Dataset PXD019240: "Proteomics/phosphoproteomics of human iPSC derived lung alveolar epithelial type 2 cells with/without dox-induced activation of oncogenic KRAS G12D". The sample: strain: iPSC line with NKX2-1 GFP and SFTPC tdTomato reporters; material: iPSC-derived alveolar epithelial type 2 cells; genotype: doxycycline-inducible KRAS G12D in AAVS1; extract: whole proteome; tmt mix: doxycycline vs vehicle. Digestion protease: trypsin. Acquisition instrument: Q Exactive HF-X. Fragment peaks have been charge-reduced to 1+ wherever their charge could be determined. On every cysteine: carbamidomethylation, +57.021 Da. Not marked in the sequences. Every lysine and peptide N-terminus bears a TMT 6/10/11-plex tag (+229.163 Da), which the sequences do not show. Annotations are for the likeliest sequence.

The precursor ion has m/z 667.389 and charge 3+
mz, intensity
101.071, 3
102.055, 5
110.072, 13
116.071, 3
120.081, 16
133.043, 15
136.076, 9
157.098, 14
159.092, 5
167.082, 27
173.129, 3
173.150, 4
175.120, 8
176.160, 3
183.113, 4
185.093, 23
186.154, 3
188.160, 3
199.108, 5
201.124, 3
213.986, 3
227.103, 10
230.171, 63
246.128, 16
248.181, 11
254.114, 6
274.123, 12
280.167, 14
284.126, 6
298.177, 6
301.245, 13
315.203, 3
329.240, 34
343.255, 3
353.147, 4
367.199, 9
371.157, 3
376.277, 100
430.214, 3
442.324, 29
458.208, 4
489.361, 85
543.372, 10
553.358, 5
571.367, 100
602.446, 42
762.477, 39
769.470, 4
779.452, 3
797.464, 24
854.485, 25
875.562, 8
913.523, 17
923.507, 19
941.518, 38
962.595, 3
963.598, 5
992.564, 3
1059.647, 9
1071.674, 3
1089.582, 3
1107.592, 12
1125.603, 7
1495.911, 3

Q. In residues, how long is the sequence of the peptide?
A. Peptide length = 14 residues.

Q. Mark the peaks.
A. 102.055 -> Imm-E; 133.043 -> Imm-C(cam); 157.098 -> internal-SP-CO; 167.082 -> internal-SP-H2O; 173.129 -> internal-SL-CO; 183.113 -> internal-SL-H2O; 185.093 -> internal-SP; 199.108 -> internal-EP-CO; 201.124 -> internal-SL; 227.103 -> internal-EP; 230.171 -> intact tag; 246.128 -> internal-LC-CO; 274.123 -> internal-LC; 280.167 -> internal-PSL-H2O; 284.126 -> internal-PEG; 298.177 -> internal-PSL; 301.245 -> a(1); 329.240 -> b(1); 371.157 -> internal-PEGS; 376.277 -> y(1); 442.324 -> b(2); 458.208 -> internal-PSLC; 489.361 -> y(2); 543.372 -> a(3); 553.358 -> b(3)-H2O; 571.367 -> b(3); 602.446 -> y(3); 762.477 -> y(4); 769.470 -> a(5); 779.452 -> b(5)-H2O; 797.464 -> b(5); 854.485 -> b(6); 875.562 -> y(5); 913.523 -> a(7); 923.507 -> b(7)-H2O; 941.518 -> b(7); 962.595 -> y(6); 1059.647 -> y(7); 1107.592 -> b(9)-H2O; 1125.603 -> b(9)

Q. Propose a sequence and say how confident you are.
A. VLEPEGSPSLCLLK
Probability: 0.99

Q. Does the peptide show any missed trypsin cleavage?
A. No missed sites.

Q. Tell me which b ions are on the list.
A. b1, b2, b3, b5, b6, b7 and b9.

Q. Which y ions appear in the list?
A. y1, y2, y3, y4, y5, y6 and y7.

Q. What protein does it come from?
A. Mucosa-associated lymphoid tissue lymphoma translocation protein 1 (MALT1, Q9UDY8), residues 81 to 94.